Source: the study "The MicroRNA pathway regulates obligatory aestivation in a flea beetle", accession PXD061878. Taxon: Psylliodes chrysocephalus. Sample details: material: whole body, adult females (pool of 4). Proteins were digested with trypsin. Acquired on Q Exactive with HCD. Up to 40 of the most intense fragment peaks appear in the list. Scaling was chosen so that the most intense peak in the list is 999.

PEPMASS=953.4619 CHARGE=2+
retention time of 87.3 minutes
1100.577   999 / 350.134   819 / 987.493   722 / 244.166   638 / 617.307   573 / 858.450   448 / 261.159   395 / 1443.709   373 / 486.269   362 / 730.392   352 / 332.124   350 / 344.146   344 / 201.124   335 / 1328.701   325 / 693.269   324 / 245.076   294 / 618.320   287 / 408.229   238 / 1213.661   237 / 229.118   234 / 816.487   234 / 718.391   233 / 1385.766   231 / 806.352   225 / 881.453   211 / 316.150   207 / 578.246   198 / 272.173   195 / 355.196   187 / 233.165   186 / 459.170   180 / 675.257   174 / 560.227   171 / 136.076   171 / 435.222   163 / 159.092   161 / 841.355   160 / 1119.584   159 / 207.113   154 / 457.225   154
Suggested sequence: FSDLDDILEQIMNQPK
Assignment confidence: 0.90
Molecular formula: C83H132N20O29S; Theoretical neutral mass: 1904.9190 Da; Intensity explained: 68%; Cleavages seen: 11 of 15; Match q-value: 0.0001; Protein's organism: Psylliodes chrysocephalus; Precursor neutral mass: 1904.909 Da
Marked peaks: 201.124: internal DL-28, 207.113: a2, 229.118: internal DL, 244.166: y2, 316.150: internal SDL, 332.124: b3-18, 344.146: internal DLD, 350.134: b3, 355.196: y3-17, 459.170: internal DLDD, 486.269: y4, 578.246: b5, 617.307: y5, 675.257: b6-18, 693.269: b6, 730.392: y6, 806.352: b7, 858.450: y7, 987.493: y8, 1100.577: y9, 1213.661: y10, 1443.709: y12